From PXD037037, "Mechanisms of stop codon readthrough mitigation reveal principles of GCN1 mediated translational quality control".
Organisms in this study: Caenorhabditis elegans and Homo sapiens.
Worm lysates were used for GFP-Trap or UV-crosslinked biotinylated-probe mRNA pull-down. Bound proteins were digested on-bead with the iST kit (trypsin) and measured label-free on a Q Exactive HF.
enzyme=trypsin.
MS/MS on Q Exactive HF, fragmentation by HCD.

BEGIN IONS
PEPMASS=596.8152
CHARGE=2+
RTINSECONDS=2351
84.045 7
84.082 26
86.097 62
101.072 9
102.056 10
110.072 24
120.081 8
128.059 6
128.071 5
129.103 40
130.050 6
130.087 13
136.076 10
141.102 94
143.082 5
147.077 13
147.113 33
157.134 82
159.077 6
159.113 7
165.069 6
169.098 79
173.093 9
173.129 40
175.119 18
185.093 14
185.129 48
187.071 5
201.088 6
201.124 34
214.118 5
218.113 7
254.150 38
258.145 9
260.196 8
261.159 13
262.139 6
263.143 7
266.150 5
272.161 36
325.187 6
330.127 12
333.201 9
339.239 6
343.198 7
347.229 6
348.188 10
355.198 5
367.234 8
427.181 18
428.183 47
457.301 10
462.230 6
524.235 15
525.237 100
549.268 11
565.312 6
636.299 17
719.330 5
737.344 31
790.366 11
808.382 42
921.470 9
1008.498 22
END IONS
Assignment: ALSLATSSNSNK [near certain]
PTMs: none | Formula: C48H85N15O20 | Calculated monoisotopic mass: 1191.6095 Da | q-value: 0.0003 | From protein: ATP synthase subunit C lysine N-methyltransferase (Y39A1A.21, Q9XX11) | Protein positions: 53-64 | Organism: Caenorhabditis elegans
Labelled peaks: imm K-NH3 (84.08); imm L/I (86.10); y1-H2O+ (129.10); y1-NH3+ (130.09); y1+ (147.11); a2+ (157.13); b2+ (185.13); b3-H2O+ (254.15); y2+ (261.16); b3+ (272.16); y3+ (348.19); b4-H2O+ (367.23); y4+ (462.23); y5+ (549.27); y6+ (636.30); y7-H2O+ (719.33); y7+ (737.34); y8-H2O+ (790.37); y8+ (808.38); y9+ (921.47); y10+ (1008.50)